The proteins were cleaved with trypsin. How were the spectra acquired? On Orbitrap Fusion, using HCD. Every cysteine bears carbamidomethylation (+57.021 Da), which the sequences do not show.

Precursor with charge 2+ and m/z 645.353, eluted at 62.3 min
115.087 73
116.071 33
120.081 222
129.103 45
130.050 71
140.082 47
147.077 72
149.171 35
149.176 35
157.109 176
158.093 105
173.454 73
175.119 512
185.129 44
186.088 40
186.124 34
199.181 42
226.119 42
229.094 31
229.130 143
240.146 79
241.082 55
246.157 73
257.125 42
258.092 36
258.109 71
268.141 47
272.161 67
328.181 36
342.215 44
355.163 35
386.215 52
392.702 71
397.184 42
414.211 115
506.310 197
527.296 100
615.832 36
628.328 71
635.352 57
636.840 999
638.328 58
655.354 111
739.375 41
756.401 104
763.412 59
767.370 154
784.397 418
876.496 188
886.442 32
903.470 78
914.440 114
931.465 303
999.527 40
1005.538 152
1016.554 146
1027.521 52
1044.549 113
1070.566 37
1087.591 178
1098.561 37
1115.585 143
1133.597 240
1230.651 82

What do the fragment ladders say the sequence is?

Precursor neutral mass is 1288.691 Da (m/z 645.353, charge state 2+).

Stepping through the y ions from the C-terminus, beginning from water plus a proton (19.018):
y1 175.119: +156.101 = R
y2 246.157: +71.038 = A
y4 506.310: +260.153 = a gap consistent with F + L/I
y5 635.352: +129.042 = E
y6 763.412: +128.060 = Q
y7 876.496: +113.084 = L/I
y8 1005.538: +129.042 = E
y9 1133.597: +128.059 = Q
From the final y ion to the full peptide (MH+): 156.10 = R

The b series is read from the N-terminus and starts from a proton (1.007):
b? 414.211: +413.204 = an unresolved gap
b? 527.296: +113.085 = L/I
b? 655.354: +128.058 = Q
b? 784.397: +129.043 = E
b? 931.465: +147.068 = F
b? 1044.549: +113.084 = L/I
b? 1115.585: +71.036 = A
Taking water and the last b ion from MH+ leaves 156.10 = R

Peptide: RQELQEFIAR | calculated mass: 1288.689 Da. The ladders do not distinguish L from I.

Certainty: confident
Peak annotations:
  175.119 y1
  246.157 y2
  506.310 y4
  635.352 y5
  763.412 y6
  876.496 y7
  1005.538 y8
  1133.597 y9
  414.211 b3
  527.296 b4
  655.354 b5
  328.181 b5++
  784.397 b6
  392.702 b6++
  931.465 b7
  1044.549 b8
  1115.585 b9
  157.109 y1-H2O
  158.093 y1-NH3
  229.130 y2-NH3
  342.215 y3-NH3
  268.141 b2-NH3
  397.184 b3-NH3
  638.328 b5-NH3
  767.370 b6-NH3
  914.440 b7-NH3
  1027.521 b8-NH3
  1098.561 b9-NH3
  386.215 a3
  756.401 a6
  903.470 a7
  1016.554 a8
  1087.591 a9
  636.840 prec-NH3++
  185.129 int IA
  258.109 int QE
  120.081 imm F